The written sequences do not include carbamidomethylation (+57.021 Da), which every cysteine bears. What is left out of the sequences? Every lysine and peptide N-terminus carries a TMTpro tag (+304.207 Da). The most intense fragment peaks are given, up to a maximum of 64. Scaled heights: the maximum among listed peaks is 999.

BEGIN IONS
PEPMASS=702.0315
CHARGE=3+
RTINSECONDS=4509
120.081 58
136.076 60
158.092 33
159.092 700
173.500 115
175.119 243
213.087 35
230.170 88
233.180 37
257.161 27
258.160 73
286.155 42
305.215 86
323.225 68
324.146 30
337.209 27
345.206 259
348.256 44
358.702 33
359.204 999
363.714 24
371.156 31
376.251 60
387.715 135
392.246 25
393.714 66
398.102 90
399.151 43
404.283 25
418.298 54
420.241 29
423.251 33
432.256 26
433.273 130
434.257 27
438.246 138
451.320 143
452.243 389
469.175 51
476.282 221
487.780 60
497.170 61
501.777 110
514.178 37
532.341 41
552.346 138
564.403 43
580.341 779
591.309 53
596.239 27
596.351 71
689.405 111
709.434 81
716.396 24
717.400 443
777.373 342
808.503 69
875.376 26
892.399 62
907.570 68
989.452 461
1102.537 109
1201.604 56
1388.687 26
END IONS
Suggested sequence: AGFHWVIPDGEDTTVR
How sure: 0.99
Lower-ranked matches: none close
Modifications: only the fixed ones
Elemental formula: C89[13C]7H143N23[15N]2O28
Calculated mass: 2103.0710 Da
Cleavages seen: 12 of 15
Protein: Deoxyribonuclease-1-like 1 (Dnase1l1, Q2QDE7)
Protein positions: 220-235
Organism: Rattus norvegicus
Residues whose order the peaks leave open: G10-E11, T13-V15
Peak identities:
F immonium	120.08
y1-NH3	158.09
W immonium	159.09
y1	175.12
internal PD	213.09
y2-NH3	257.16
internal WV-CO	258.16
internal WV	286.16
intact tag	305.22
internal HW	324.15
a1	348.26
b4 2+	359.20
b1	376.25
internal PDGE	399.15
b2	433.27
b5 2+	452.24
y4	476.28
b6 2+	501.78
internal PDGED	514.18
a3	552.35
b3	580.34
y5	591.31
a4	689.41
b4	717.40
y7	777.37
y8-NH3	875.38
y8	892.40
y9	989.45
y10	1102.54
y11	1201.60

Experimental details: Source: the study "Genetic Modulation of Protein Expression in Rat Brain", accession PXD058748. The sample was prepared from Rattus norvegicus. Recorded for this sample: material: whole brain. Protease for the digest: trypsin. MS2 spectra: HCD, acquired on Orbitrap Fusion.